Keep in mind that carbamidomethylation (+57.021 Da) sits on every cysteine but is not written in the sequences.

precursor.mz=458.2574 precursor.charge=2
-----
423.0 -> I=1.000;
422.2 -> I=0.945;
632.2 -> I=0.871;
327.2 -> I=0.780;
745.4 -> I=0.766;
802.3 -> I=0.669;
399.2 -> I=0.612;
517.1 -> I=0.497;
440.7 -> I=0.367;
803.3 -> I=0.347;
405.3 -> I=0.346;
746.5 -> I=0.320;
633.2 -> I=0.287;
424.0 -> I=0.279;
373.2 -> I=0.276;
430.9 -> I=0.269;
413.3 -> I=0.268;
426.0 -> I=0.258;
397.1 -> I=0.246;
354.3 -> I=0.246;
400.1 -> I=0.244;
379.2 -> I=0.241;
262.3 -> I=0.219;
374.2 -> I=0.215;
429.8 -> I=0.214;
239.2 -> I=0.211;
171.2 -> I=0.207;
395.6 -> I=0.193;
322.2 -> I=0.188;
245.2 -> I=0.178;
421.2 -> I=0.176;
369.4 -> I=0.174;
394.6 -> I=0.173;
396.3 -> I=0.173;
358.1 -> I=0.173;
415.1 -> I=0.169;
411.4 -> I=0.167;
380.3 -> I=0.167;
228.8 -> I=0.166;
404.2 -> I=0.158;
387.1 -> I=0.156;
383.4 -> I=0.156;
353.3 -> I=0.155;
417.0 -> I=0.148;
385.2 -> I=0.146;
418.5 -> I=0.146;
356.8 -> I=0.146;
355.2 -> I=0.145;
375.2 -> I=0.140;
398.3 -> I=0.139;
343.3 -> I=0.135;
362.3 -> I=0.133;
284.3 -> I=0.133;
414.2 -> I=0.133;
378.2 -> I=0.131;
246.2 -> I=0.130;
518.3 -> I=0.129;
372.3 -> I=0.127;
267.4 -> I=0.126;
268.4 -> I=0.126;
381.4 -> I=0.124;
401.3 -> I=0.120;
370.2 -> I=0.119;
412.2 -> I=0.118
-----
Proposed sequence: LGLDAALDK
Match probability: 99%
Lower-ranked matches: -
PTMs: none
Chemical formula: C40H70N10O14
Calculated monoisotopic mass: 914.5073 Da
Bond coverage: 4 of 8
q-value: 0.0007
Taxon: Pseudomonas putida
Stretches of unproven order: A5-K9
Identified fragments:
m/z 171.2: b(2)
m/z 284.3: b(3)
m/z 358.1: y(3)-NH3
m/z 399.2: b(4)
m/z 517.1: y(5)
m/z 518.3: y(5) isotope
m/z 632.2: y(6)
m/z 633.2: y(6) isotope
m/z 745.4: y(7)
m/z 746.5: y(7) isotope
m/z 802.3: y(8)
m/z 803.3: y(8) isotope

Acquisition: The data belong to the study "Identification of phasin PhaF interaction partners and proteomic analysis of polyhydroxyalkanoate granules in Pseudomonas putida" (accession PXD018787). The specimen is from Pseudomonas putida KT2440. The sample: strain: KT2440; material: PHA granules; medium: M63 nitrogen-limited minimal medium with 15 mM sodium octanoate; time: 24 hours; extract: glycerol gradient granule isolation. Cleavage enzyme: trypsin. The mass spectrometer used was LTQ Orbitrap Velos, with CID as the fragmentation method. Low-resolution MS/MS; allow 0.5 m/z on fragment masses.